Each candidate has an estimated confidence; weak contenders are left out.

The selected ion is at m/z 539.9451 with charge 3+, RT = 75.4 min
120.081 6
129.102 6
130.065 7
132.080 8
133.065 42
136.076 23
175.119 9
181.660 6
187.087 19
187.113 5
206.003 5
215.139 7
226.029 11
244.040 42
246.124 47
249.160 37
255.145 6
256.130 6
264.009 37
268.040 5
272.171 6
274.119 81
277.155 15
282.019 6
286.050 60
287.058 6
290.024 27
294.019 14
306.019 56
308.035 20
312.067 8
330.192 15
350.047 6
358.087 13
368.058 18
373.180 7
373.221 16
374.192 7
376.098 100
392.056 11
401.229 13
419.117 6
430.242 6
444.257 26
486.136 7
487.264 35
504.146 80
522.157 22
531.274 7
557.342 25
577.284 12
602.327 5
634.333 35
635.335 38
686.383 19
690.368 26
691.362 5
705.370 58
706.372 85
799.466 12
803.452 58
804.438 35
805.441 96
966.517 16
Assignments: y1 +R = 175.12, y3 +PT = 373.22, y3²⁺ = 187.11, y4 +A = 444.26, y5 +I = 557.34, y6 +E = 686.38, y7 +L = 799.47
Matches: {"AQEIM[Oxidation]TELEIAPTR": 0.90}
Theoretical neutral mass: 1616.8080 Da
Precursor error: +3.4 ppm
Matched intensity: 7%
Cleavages seen: 6 of 13
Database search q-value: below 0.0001
From protein: Integration host factor (mihF, P71658)
Protein positions: 72-85
Order not shown by the fragments: A1-E7, P12-T13
Looks chimeric with: SWVAFGASPR (2+), giving y2 = 272.17, b2 = 274.12, y4 = 430.24, y5 = 487.26, y6 = 634.33, y7 = 705.37, y8 = 804.44

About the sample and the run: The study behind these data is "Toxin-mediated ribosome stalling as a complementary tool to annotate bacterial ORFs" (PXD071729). The specimen is from Mycobacterium tuberculosis H37Rv. Protease used: trypsin. Instrument of acquisition: Orbitrap Eclipse.